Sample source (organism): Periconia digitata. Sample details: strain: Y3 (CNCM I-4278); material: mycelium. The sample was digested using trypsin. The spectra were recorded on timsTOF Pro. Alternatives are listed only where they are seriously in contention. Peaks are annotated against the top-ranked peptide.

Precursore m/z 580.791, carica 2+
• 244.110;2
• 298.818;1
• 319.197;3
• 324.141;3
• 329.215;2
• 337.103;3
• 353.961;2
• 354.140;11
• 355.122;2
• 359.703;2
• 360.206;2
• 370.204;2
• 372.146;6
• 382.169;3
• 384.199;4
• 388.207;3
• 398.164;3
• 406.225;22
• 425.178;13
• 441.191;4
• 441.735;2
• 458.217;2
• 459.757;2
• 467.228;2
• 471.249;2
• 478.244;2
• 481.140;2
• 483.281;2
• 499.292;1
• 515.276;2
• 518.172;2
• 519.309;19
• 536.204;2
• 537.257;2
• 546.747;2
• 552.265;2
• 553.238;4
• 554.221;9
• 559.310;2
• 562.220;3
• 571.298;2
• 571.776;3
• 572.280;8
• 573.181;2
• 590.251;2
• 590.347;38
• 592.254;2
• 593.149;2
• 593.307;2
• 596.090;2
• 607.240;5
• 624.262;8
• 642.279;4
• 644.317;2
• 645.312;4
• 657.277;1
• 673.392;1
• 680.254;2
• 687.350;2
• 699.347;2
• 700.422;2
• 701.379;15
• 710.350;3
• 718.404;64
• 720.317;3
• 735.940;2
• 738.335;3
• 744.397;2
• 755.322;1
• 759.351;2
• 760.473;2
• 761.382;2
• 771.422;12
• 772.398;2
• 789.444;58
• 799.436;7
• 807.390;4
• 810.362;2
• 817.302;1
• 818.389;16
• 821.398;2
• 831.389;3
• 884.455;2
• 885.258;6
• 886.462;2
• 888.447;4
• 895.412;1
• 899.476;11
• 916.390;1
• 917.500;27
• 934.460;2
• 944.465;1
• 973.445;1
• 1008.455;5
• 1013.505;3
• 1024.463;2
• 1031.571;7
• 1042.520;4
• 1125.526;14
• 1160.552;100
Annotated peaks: y3+ (319.20) | b3-H2O+ (354.14) | b3-NH3+ (355.12) | y7++ (359.70) | b3+ (372.15) | y4+ (406.23) | b4-H2O+ (425.18) | y5+ (519.31) | b5-H2O+ (553.24) | b5-NH3+ (554.22) | precursor-NH3++ (572.28) | y6+ (590.35) | b6-H2O+ (624.26) | b6+ (642.28) | y7-NH3+ (701.38) | y7+ (718.40) | b7-NH3+ (738.34) | y8-H2O+ (771.42) | y8+ (789.44) | y9-H2O+ (899.48) | y9+ (917.50)
Ranking:
#1 ENQAQAISTAK (prob. 99%)
PTMs: none
Matched intensity: 52%
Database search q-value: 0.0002
Protein: E2 ubiquitin-conjugating enzyme (PDIGIT_LOCUS1473, A0A9W4U3A7)
Location: 131-141
Measured neutral mass: 1159.567 Da
Order taken from the database: E1-N2, T9-K11